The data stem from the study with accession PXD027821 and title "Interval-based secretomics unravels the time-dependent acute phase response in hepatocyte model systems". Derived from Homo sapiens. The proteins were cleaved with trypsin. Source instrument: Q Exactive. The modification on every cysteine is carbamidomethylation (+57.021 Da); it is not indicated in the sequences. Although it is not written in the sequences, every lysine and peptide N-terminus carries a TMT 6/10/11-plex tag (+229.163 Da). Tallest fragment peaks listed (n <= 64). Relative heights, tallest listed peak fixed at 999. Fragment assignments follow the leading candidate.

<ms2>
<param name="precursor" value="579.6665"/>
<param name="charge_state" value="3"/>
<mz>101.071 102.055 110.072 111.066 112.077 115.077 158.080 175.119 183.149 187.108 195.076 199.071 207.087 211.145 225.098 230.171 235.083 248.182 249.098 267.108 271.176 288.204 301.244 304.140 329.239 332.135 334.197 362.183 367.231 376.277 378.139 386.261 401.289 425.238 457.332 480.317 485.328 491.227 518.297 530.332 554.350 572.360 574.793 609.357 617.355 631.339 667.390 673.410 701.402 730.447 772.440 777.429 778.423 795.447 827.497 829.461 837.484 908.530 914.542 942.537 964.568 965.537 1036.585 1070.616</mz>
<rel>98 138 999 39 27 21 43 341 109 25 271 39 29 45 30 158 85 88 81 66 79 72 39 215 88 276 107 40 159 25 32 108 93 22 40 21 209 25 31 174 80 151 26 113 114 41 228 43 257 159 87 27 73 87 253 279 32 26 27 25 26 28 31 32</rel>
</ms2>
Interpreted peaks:
y1: 175.119
y2: 288.204
y3: 401.289
y4: 530.332
y5: 667.390
y5 2+: 334.197
y6: 795.447
y7: 908.530
y9: 1036.585
b1: 329.239
b2: 386.261
b3: 485.328
b4: 572.360
b5: 701.402
b6: 772.440
b7: 829.461
b8: 942.537
b9: 1070.616
y2-NH3: 271.176
y6-H2O: 777.429
y6-NH3: 778.423
b4-H2O: 554.350
a1: 301.244
a3: 457.332
a5: 673.410
int. VS: 187.108
int. HE-H2O: 249.098
int. HE: 267.108
immonium Q: 101.071
immonium E: 102.055
immonium H: 110.072
intact tag: 230.171
Peptide: VGVSEAGLQHEILR (prob. 0.99)
Mods: only the fixed ones
Theoretical neutral mass: 1735.9784 Da
Mass error: -0.4 ppm
Share of listed intensity explained: 64%
Protein's organism: Homo sapiens